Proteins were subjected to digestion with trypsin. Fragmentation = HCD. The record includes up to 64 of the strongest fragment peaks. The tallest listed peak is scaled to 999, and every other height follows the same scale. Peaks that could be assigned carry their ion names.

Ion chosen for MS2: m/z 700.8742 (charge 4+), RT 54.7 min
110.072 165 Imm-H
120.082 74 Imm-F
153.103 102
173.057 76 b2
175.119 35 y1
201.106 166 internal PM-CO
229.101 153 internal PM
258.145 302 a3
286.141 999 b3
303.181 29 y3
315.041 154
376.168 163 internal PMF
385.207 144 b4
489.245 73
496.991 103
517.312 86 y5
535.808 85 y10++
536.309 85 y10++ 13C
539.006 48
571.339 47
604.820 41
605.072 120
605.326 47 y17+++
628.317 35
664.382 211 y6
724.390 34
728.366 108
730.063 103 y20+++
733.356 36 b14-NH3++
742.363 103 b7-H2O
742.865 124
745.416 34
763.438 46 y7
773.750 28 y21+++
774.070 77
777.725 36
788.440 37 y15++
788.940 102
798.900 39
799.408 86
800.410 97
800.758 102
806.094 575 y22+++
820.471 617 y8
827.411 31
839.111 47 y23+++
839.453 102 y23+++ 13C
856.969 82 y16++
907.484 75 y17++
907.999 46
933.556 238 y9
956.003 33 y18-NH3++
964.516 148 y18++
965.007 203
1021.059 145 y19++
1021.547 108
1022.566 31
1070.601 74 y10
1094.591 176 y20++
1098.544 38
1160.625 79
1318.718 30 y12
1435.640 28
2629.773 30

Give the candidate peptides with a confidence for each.
DGLVPMFINTHSGLFTHLGVFTLGAR
Probability: 99%
Competing matches: none

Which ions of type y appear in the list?
y1, y3, y5, y6, y7, y8, y9, y10, y12, y15, y16, y17, y18, y19, y20, y21, y22 and y23.